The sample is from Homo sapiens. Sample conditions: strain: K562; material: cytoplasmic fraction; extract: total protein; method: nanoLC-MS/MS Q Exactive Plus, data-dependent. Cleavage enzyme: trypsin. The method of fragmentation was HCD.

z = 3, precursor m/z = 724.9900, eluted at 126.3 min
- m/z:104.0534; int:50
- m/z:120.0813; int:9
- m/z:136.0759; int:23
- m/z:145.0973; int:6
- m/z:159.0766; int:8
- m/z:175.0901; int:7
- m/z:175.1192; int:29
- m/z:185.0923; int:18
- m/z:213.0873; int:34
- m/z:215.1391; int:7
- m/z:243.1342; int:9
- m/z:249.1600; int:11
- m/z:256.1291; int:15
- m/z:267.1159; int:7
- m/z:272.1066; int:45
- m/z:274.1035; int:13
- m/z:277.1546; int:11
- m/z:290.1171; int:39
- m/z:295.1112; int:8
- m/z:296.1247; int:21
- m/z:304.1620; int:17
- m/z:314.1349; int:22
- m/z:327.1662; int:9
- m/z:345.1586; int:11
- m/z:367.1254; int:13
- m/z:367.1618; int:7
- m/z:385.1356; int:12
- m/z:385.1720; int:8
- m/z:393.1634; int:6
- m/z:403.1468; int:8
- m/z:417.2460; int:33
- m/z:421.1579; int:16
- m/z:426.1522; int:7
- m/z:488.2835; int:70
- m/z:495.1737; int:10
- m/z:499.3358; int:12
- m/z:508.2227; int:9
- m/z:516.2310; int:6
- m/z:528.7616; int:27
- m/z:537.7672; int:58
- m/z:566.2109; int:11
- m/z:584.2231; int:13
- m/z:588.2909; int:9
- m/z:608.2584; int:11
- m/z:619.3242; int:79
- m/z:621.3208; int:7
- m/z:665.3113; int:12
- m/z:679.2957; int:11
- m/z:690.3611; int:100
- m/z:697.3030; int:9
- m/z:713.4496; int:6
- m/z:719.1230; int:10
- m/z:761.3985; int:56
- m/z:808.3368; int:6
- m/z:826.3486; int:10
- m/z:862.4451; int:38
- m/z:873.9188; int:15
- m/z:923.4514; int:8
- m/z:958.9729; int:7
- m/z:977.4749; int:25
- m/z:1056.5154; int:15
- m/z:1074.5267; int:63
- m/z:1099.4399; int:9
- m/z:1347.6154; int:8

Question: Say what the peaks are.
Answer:
* 175.1192 = y1
* 304.1620 = y2
* 417.2460 = y3
* 488.2835 = y4
* 619.3242 = y5
* 690.3611 = y6
* 761.3985 = y7
* 862.4451 = y8
* 977.4749 = y9
* 1074.5267 = y10
* 537.7672 = y10^2
* 588.2909 = y11^2
* 1347.6154 = y13
* 159.0766 = b2
* 290.1171 = b3
* 421.1579 = b4
* 584.2231 = b5
* 697.3030 = b6
* 826.3486 = b7
* 1099.4399 = b10
* 1056.5154 = y10-H2O
* 528.7616 = y10-H2O^2
* 665.3113 = y13-H2O^2
* 272.1066 = b3-H2O
* 403.1468 = b4-H2O
* 566.2109 = b5-H2O
* 679.2957 = b6-H2O
* 808.3368 = b7-H2O
* 393.1634 = a4
* 185.0923 = int. PD-CO
* 213.0873 = int. PD
* 215.1391 = int. LE-CO
* 243.1342 = int. LE
* 249.1600 = int. YL-CO
* 256.1291 = int. GTP
* 267.1159 = int. MY-CO
* 274.1035 = int. N[+0.9840]GT
* 277.1546 = int. YL
* 295.1112 = int. MY
* 296.1247 = int. TPD-H2O
* 314.1349 = int. TPD
* 345.1586 = int. AAMA
* 385.1720 = int. PDTA
* 426.1522 = int. MMY
* 104.0534 = imm M
* 136.0759 = imm Y

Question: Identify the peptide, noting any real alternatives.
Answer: ASMMYLEN[+0.9840]GTPDTAAMALER
Posterior probability: 0.99

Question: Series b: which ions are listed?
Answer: b2, b3, b4, b5, b6, b7 and b10.

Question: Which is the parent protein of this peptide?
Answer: Gamma-soluble NSF attachment protein (NAPG, Q99747), residues 101 to 120.